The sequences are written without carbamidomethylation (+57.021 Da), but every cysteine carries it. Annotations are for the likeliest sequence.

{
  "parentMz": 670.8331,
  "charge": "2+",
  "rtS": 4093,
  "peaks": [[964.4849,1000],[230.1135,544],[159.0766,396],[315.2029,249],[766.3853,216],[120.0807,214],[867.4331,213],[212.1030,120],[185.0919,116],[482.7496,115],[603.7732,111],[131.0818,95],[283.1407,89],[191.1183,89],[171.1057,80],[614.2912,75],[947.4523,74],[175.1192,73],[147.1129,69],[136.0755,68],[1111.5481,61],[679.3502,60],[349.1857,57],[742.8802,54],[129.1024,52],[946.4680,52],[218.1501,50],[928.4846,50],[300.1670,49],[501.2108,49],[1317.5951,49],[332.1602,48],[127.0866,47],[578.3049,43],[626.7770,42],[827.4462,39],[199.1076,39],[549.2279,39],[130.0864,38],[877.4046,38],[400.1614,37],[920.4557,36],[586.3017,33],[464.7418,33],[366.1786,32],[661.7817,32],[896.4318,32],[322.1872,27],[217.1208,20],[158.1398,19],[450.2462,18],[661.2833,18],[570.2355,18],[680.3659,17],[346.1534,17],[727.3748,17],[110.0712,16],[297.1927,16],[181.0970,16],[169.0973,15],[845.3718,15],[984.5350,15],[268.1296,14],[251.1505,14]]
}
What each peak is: 175.1192: y1 +R, 322.1872: y2 +F, 450.2462: y3 +Q, 578.3049: y4 +Q, 679.3502: y5 +T, 766.3853: y6 +S, 867.4331: y7 +T, 964.4849: y8 +P, 482.7496: y8++, 1111.5481: y9 +F, 159.0766: b2 +SA, 230.1135: b3 +A, 946.4680: y8-H2O, 947.4523: y8-NH3, 212.1030: b3-H2O, 131.0818: a2, 181.0970: int(PT-H2O), 199.1076: int(PT), 120.0807: immonium F
Interpretation: SAAFPTSTQQFR (confidence 0.99)
Elemental formula: C59H89N17O19
Precursor error: -0.3 ppm
Share of listed intensity explained: 62%
Backbone bonds with an ion: 10 of 11
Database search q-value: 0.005
Observed mass: 1339.652 Da
Specificity: one end was not made by the enzyme
Residues the ladder does not order: S1-A2

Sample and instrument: The sample was taken from Cercospora armoraciae. Conditions of this sample: material: hyphal exudate droplets; medium: potato dextrose agar; time: 20 days growth. Protease for the digest: trypsin. Spectra from Orbitrap Fusion Lumos.